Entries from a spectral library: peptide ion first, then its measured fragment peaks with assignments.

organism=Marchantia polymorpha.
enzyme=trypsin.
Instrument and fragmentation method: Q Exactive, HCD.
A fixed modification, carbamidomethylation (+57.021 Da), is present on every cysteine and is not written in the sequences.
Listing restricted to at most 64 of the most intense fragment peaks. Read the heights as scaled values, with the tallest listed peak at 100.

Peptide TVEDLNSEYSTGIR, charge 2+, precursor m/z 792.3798
101.072	11	?
102.056	7	immonium E
102.208	4	?
104.053	8	?
105.814	4	?
110.072	8	?
120.081	4	?
129.103	9	?
136.076	22	immonium Y
141.627	4	?
147.077	6	?
173.129	100	a(2)
173.143	7	?
175.120	5	y(1)
178.055	5	?
183.065	5	?
185.165	7	?
200.103	6	?
201.124	52	b(2)
210.025	6	?
217.083	6	internal SE
226.156	4	?
228.135	6	internal LN
229.120	5	internal VE
235.145	7	?
238.145	6	?
245.078	7	internal ED
269.185	4	?
271.142	5	?
272.691	4	?
274.186	4	?
313.123	6	?
330.167	13	b(3)
342.180	5	?
351.947	4	?
362.137	16	internal SEY-H2O
380.146	16	internal SEY
415.327	5	?
427.186	4	b(4)-H2O
433.064	8	?
445.194	14	b(4)
446.273	5	y(4)
451.218	5	?
460.167	4	?
506.246	7	?
533.306	17	y(5)
558.279	5	b(5)
696.364	17	y(6)
766.373	7	?
825.407	8	y(7)
912.444	21	y(8)
916.464	8	?
932.443	8	?
987.501	8	?
994.481	12	?
1010.449	7	?
1010.672	5	?
1026.487	29	y(9)
1122.493	5	?
1134.623	5	?
1139.557	11	y(10)
1254.583	11	y(11)
1383.643	18	y(12)
1384.613	12	?
Reliability: 99%

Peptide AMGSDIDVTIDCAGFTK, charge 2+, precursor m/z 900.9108
101.072	23	?
104.054	15	immonium M
110.072	22	?
120.081	53	immonium F
127.087	46	?
129.103	51	y(1)-H2O
130.051	16	?
130.087	18	y(1)-NH3
133.087	15	?
136.076	27	?
147.113	23	y(1)
155.082	31	?
169.098	23	?
169.134	18	?
171.114	22	?
173.093	32	?
175.091	55	a(2)
175.120	39	?
178.054	21	?
185.130	15	?
187.109	34	?
203.086	36	b(2)
210.026	18	?
216.100	15	?
219.151	28	?
229.156	58	?
248.162	18	y(2)
260.087	17	internal GSD
270.182	25	?
286.178	38	?
314.170	20	?
319.109	15	?
337.162	15	?
343.201	20	?
361.633	17	?
395.734	16	?
396.238	16	?
406.187	16	?
452.253	29	y(4)
462.172	15	b(5)
563.369	30	?
599.357	15	?
601.407	44	?
656.328	25	?
683.322	23	y(6)
706.861	20	?
787.466	28	?
788.479	17	?
790.452	25	?
798.350	32	y(7)
799.339	19	?
828.897	28	?
829.415	20	?
837.422	78	?
891.898	22	?
911.421	28	?
1012.484	100	y(9)
1013.474	37	?
1045.516	23	?
1111.534	25	?
1226.581	70	y(11)
1291.651	16	?
1292.669	19	?
1541.777	16	?
Reliability: 99%

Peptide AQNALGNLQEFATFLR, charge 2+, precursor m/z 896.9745
101.072	17	immonium Q
110.072	10	?
119.050	15	?
120.081	33	immonium F
129.103	25	?
136.076	47	?
141.103	8	?
147.114	9	?
155.082	10	internal AT-H2O
166.051	9	?
169.099	9	?
173.093	14	internal AT
175.119	25	y(1)
183.077	29	b(2)-NH3
185.129	7	internal AL
185.165	23	?
186.088	20	internal NA
187.109	10	?
197.130	8	?
199.181	11	?
200.104	68	b(2)
201.087	9	?
201.124	9	?
226.119	10	?
231.118	9	?
242.150	11	internal LQ
254.151	8	?
270.109	32	?
271.105	12	?
271.177	8	y(2)-NH3
288.204	10	y(2)
297.120	16	b(3)-NH3
299.172	25	internal NAL
314.147	40	b(3)
341.183	18	?
342.142	18	?
357.188	12	a(4)
368.158	10	b(4)-NH3
369.178	38	?
382.211	10	?
385.184	39	b(4)
410.203	10	?
435.272	14	y(3)
453.248	12	?
481.244	9	b(5)-NH3
498.267	11	b(5)
534.258	69	?
536.316	14	y(4)
607.353	13	y(5)
669.323	7	b(7)
697.323	9	?
754.431	21	y(6)
755.424	10	?
782.416	9	b(8)
883.473	30	y(7)
884.460	13	?
888.451	8	precursor-NH3++
1011.526	51	y(8)
1124.621	26	y(9)
1125.600	12	?
1238.659	22	y(10)
1295.681	100	y(11)
1408.770	34	y(12)
1409.725	17	?
Reliability: 99%

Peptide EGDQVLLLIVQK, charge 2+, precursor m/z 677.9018
101.072	32	immonium Q
102.055	15	a(1)
114.092	23	?
120.081	35	?
129.103	58	y(1)-H2O
130.087	14	y(1)-NH3
133.086	10	?
136.076	16	?
142.087	13	?
147.113	34	y(1)
155.082	11	?
159.114	15	?
169.061	13	b(2)-H2O
175.119	20	?
183.113	10	?
185.165	18	internal VL-CO
200.141	13	internal QV-CO
201.125	13	?
213.160	13	internal VL
215.140	10	?
227.176	18	internal LL
228.135	26	internal QV
233.191	25	?
240.135	10	?
242.115	22	?
244.093	29	internal DQ
257.162	16	y(2)-H2O
258.145	37	y(2)-NH3
275.172	31	y(2)
284.089	37	b(3)-H2O
301.115	41	internal GDQ
340.261	24	internal LLL
341.220	11	internal QVL
374.240	56	y(3)
384.152	17	?
412.146	58	b(4)-H2O
420.236	13	?
430.159	14	b(4)
439.328	16	internal VLLL
453.343	11	internal LLLI
466.194	22	?
483.223	17	?
484.211	10	?
487.324	39	y(4)
494.190	13	?
511.215	44	b(5)-H2O
529.229	11	b(5)
552.411	11	?
561.327	12	?
561.661	10	?
600.409	38	y(5)
616.414	12	?
624.298	15	b(6)-H2O
703.451	20	?
713.493	57	y(6)
770.950	31	?
771.444	32	?
796.899	14	?
826.579	100	y(7)
860.925	13	?
866.428	23	?
868.465	12	?
896.445	14	?
925.646	32	y(8)
Reliability: 99%

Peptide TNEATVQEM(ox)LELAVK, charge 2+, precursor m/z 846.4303
101.072	52	immonium Q
115.087	19	?
129.066	17	?
129.103	49	y(1)-H2O
147.077	19	?
147.113	39	y(1)
157.134	42	?
159.092	30	?
169.098	32	?
173.130	20	?
175.120	32	?
183.150	19	?
185.129	36	?
185.165	37	?
187.109	23	?
199.072	16	b(2)-NH3
201.088	18	?
213.161	43	?
216.099	95	b(2)
226.119	50	?
244.130	79	?
246.183	40	y(2)
258.111	17	?
268.166	56	?
285.157	17	?
288.204	20	?
299.172	27	?
313.187	32	?
314.174	17	internal ELA
315.132	16	internal NEA
317.222	24	y(3)
326.173	17	?
328.111	23	b(3)-NH3
345.141	67	b(3)
366.225	38	?
367.235	23	?
385.257	18	?
399.153	17	b(4)-NH3
416.181	20	b(4)
430.299	16	y(4)
499.217	20	b(5)-H2O
552.317	18	?
579.304	22	?
586.359	35	?
598.281	17	b(6)-H2O
640.866	100	?
646.358	32	?
681.393	22	?
696.367	18	?
717.396	42	?
809.454	53	?
813.914	20	?
830.469	18	?
917.508	26	?
948.501	19	y(8)
1012.561	19	?
1046.548	24	?
1076.570	50	y(9)
1175.638	26	y(10)
1176.624	18	?
1276.697	26	y(11)
1277.666	19	?
1280.724	38	?
1359.708	16	?
Reliability: 99%

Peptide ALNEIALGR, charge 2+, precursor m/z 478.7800
102.056	4	immonium E
110.072	5	?
115.087	5	?
120.081	15	?
129.103	30	?
130.087	6	?
136.076	34	?
143.082	10	?
147.113	9	?
157.134	100	a(2)
158.093	4	y(1)-NH3
166.087	5	?
171.113	6	internal LG
173.129	5	?
175.120	14	y(1)
178.054	14	?
179.037	18	?
185.057	4	?
185.129	42	b(2)
187.072	4	?
187.145	5	?
199.181	5	?
215.140	4	?
216.099	5	internal NE-CO
216.136	4	?
219.114	5	?
226.083	4	internal NE-H2O
230.078	5	?
232.141	7	y(2)
233.166	7	?
234.145	28	?
242.151	6	internal ALG
244.093	12	internal NE
245.078	5	?
251.127	4	?
258.110	7	?
261.161	8	?
295.165	11	?
299.173	5	b(3)
345.226	8	y(3)
357.178	4	internal LNE
359.089	4	?
387.152	5	?
411.189	5	b(4)-NH3
416.262	38	y(4)
428.214	8	b(4)
435.272	9	?
507.242	7	?
527.294	4	?
529.348	25	y(5)
553.291	4	?
563.332	9	?
588.811	5	?
620.326	11	?
624.333	18	?
624.824	5	?
625.345	5	?
658.390	11	y(6)
726.394	11	?
748.417	6	?
755.406	6	y(7)-NH3
772.434	40	y(7)
851.402	5	?
861.502	4	?
Reliability: 99%